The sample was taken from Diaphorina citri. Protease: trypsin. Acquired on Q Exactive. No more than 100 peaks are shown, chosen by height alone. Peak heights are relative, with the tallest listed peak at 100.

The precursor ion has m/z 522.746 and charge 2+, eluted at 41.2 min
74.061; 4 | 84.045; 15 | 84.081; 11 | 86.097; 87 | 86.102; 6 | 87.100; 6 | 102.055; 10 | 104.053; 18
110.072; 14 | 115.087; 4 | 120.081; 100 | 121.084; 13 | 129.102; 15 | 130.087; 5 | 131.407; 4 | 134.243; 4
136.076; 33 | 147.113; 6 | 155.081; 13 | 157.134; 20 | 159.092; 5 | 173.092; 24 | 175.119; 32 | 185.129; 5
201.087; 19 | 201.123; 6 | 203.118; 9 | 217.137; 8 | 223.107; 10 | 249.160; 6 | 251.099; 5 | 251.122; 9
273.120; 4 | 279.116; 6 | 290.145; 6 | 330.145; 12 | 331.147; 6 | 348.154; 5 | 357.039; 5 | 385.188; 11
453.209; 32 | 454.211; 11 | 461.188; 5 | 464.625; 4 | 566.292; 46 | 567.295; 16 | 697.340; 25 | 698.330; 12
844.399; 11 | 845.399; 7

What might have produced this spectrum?
1) EAFMLYDR, 99%

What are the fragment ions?
immonium E-H2O 84.045
immonium L/I 86.097
immonium L/I isotope 87.100
a1 102.055
immonium M 104.053
immonium F 120.081
immonium F isotope 121.084
immonium Y 136.076
a2 173.092
y1 175.119
b2 201.087
int. FM-CO 251.122
y2-NH3 273.120
int. FM 279.116
y2 290.145
b3-H2O 330.145
b3-H2O isotope 331.147
b3 348.154
y3 453.209
y3 isotope 454.211
b4-H2O 461.188
y4 566.292
y4 isotope 567.295
y5 697.340
y6 844.399
y6 isotope 845.399

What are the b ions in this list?
b2 and b3.

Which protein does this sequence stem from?
Troponin C-like (LOC103506300, A0A1S3CX92), residues 96 to 103 (shared; other genes: 1).

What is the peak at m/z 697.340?
Ion: y5. m/z: 697.340. Corresponds to the last 5 residues (MLYDR), charge 1+.

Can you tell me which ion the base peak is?
The m/z 120.081 peak is immonium F, meaning the immonium ion of phenylalanine.